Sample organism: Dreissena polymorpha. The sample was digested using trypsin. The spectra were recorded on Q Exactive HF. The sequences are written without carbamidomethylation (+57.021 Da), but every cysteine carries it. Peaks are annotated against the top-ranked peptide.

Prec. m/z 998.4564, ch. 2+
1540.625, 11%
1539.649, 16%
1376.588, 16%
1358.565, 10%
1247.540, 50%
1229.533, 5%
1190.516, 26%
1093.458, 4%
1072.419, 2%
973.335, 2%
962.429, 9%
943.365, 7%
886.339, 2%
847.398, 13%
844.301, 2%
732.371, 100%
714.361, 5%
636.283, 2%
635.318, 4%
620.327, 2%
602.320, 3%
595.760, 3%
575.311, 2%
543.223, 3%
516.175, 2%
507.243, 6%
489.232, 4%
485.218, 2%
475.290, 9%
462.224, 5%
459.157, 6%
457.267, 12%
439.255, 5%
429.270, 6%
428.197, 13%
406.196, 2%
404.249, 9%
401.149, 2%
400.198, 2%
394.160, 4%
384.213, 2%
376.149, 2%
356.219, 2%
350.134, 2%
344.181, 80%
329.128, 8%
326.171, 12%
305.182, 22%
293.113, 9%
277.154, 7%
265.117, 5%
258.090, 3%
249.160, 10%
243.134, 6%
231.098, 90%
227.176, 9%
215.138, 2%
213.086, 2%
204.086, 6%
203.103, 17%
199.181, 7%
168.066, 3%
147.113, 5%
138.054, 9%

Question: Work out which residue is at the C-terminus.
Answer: Lysine, symbol K.

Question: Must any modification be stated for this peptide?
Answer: None to report.

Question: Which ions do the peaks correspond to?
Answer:
y1+ 147.113
y3+ 305.182
y4+ 404.249
y5+ 475.290
y6+ 635.318
y7+ 732.371
y8+ 847.398
y9+ 962.429
y10+ 1093.458
y11+ 1190.516
y11++ 595.760
y12+ 1247.540
y13+ 1376.588
y14+ 1539.649
b2+ 231.098
b3+ 344.181
b4+ 457.267
b5+ 620.327
y7-H2O+ 714.361
y12-H2O+ 1229.533
y13-H2O+ 1358.565
b2-H2O+ 213.086
b3-H2O+ 326.171
b4-H2O+ 439.255
b5-H2O+ 602.320
a2+ 203.103
a4+ 429.270
int. LL-CO 199.181
int. EL-CO 215.138
int. LL 227.176
int. EL 243.134
int. LY-CO 249.160
int. PC 258.090
int. YE-CO 265.117
int. LY 277.154
int. YE 293.113
int. PCA 329.128
int. YEG 350.134
int. ELL 356.219
int. GPMD 401.149
int. LYE 406.196
int. PCAV 428.197
int. PMDD 459.157
int. PCAVG 485.218

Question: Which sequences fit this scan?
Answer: TELLYEGPMDDPCAVGTK (very strong)

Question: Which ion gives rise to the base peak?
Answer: That peak, m/z 732.371, is y7+: the last 7 residues (PCAVGTK), charge 1+.

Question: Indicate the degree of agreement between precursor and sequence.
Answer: The computed m/z is 998.4555; the error is therefore +0.9 ppm.